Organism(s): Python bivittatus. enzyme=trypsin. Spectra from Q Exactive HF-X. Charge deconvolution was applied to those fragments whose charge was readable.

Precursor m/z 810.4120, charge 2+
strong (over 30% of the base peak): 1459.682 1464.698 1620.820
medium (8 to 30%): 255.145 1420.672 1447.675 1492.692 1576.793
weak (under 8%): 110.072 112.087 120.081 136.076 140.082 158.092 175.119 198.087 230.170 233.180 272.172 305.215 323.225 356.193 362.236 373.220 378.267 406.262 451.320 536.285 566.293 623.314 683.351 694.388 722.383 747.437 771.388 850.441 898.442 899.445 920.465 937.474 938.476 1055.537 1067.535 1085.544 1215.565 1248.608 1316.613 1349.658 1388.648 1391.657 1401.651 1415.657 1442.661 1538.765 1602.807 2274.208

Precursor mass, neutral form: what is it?
1618.809 Da; that is (m/z − 1.00728) times 2.

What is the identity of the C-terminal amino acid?
R = arginine.

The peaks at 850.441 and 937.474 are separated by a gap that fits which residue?
gap=87.033; residue=serine (S); residue mass=87.032

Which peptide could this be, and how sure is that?
[TMTpro]-TC[Carbamidomethyl]GVQSFYTPR, probability 99%

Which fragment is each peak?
{"255.15": "y_2-NH3+", "722.38": "b_4+", "272.17": "y_2+", "406.26": "b_1+", "850.44": "b_5+", "175.12": "y_1+", "623.31": "b_3+", "120.08": "F immonium", "305.22": "cleaved tag", "136.08": "Y immonium", "694.39": "a_4+", "536.29": "y_4+", "373.22": "y_3+", "566.29": "b_2+", "937.47": "b_6+", "378.27": "a_1+", "683.35": "y_5+", "356.19": "y_3-NH3+", "112.09": "R-NH3 immonium", "158.09": "y_1-NH3+", "898.44": "y_7+"}